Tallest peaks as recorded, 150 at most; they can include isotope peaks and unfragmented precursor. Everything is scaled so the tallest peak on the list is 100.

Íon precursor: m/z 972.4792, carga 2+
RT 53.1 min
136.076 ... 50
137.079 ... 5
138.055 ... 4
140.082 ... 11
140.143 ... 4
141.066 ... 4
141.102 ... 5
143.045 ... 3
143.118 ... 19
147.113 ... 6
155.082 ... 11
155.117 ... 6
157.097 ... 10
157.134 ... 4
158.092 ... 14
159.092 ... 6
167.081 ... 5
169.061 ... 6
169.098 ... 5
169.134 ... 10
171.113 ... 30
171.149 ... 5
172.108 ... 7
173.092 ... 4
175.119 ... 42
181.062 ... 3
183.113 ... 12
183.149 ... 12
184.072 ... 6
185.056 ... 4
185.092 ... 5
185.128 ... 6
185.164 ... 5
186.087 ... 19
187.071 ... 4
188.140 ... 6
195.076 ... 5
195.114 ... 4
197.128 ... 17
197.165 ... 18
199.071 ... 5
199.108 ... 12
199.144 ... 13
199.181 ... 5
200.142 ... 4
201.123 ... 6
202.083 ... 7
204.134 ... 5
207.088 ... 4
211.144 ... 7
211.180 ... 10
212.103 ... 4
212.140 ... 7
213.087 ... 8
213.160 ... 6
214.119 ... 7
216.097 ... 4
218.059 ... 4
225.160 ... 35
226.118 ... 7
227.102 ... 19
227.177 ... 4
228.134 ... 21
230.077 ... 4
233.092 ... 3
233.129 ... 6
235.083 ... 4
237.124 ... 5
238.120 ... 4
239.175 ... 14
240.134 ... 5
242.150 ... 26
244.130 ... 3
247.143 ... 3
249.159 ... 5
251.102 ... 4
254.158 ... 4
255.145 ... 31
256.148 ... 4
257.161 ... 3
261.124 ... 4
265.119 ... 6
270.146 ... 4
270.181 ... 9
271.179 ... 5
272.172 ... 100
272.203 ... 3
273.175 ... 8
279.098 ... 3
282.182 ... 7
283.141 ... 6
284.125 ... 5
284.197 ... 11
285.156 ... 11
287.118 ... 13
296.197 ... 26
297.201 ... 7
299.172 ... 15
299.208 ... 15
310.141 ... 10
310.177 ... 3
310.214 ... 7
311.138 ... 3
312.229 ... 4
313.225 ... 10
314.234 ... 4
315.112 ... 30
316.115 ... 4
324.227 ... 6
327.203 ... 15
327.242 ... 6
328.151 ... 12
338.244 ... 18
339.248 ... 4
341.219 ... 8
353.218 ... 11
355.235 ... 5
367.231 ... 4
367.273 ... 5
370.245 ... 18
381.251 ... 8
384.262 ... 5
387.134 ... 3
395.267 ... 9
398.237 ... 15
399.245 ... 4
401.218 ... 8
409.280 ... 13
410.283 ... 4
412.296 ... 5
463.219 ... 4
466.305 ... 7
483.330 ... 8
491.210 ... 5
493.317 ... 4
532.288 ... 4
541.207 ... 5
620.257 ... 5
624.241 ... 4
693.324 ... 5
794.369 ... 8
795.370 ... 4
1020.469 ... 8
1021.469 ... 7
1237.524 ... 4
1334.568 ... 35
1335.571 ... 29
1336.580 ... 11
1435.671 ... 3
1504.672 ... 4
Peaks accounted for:
- 136.076: Y immonium
- 137.079: Y immonium isotope
- 157.097: b_2
- 158.092: y_1-17
- 175.119: y_1
- 242.150: internal GLA
- 255.145: y_2-17
- 256.148: y_2-17 isotope
- 270.181: b_3
- 272.172: y_2
- 273.175: y_2 isotope
- 284.197: internal LGL
- 299.208: a_4
- 310.141: internal PET-18
- 315.112: internal PGC(cam)
- 316.115: internal PGC(cam) isotope
- 327.203: b_4
- 328.151: internal PET
- 341.219: internal GLAV
- 355.235: internal LGLA
- 381.251: internal LAVP
- 387.134: internal C(cam)PE
- 401.218: y_3
- 491.210: internal PETY
- 493.317: b_6-18
- 541.207: internal PGC(cam)PE
- 620.257: internal PETYE
- 693.324: y_5
- 794.369: y_6
- 795.370: y_6 isotope
- 1020.469: y_8
- 1021.469: y_8 isotope
- 1237.524: y_10
- 1334.568: y_11
- 1335.571: y_11 isotope
- 1336.580: y_11 2nd isotope
- 1504.672: y_13
Proposed peptides:
#1 GVLGLAVPGC(cam)PETYEEPR (98%)
Modifications: carbamidomethylation on C10
Chemical formula: C85H134N22O28S
Matched intensity: 40%
Backbone bonds with an ion: 12 of 17
Neutral mass: 1942.944 Da

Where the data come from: Proteins were digested with trypsin. Fragmentation by HCD.